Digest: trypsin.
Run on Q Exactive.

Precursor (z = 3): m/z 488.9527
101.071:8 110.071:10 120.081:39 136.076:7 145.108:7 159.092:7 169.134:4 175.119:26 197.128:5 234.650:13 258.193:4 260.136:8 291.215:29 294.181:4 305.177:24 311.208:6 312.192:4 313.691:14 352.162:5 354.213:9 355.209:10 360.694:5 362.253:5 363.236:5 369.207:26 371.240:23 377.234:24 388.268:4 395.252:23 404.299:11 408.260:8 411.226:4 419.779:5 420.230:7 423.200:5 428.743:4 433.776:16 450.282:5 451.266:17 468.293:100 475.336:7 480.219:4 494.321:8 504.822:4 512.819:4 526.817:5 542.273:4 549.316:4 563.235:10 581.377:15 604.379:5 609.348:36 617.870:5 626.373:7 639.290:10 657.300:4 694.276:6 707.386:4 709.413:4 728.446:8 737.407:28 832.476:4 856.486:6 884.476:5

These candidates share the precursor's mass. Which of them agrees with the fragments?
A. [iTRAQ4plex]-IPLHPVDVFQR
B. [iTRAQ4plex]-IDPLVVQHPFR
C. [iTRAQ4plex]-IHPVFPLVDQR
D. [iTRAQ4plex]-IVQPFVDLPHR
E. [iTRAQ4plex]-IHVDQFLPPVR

E, peptide [iTRAQ4plex]-IHVDQFLPPVR.

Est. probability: 0.99
Fragment ions:
| m/z | ion |
|---|---|
| 175.119 | y1 |
| 371.240 | y3 |
| 468.293 | y4 |
| 234.650 | y4^2 |
| 581.377 | y5 |
| 728.446 | y6 |
| 258.193 | b1 |
| 395.252 | b2 |
| 494.321 | b3 |
| 609.348 | b4 |
| 305.177 | b4^2 |
| 737.407 | b5 |
| 369.207 | b5^2 |
| 884.476 | b6 |
| 354.213 | y3-17 |
| 450.282 | y4-18 |
| 451.266 | y4-17 |
| 360.694 | b5-17^2 |
| 709.413 | a5 |
| 856.486 | a6 |
| 169.134 | internal PV-28 |
| 197.128 | internal PV |
| 294.181 | internal PPV |
| 352.162 | internal HVD |
| 480.219 | internal HVDQ |
| 101.071 | imm Q |
| 110.071 | imm H |
| 120.081 | imm F |
| 145.108 | whole tag |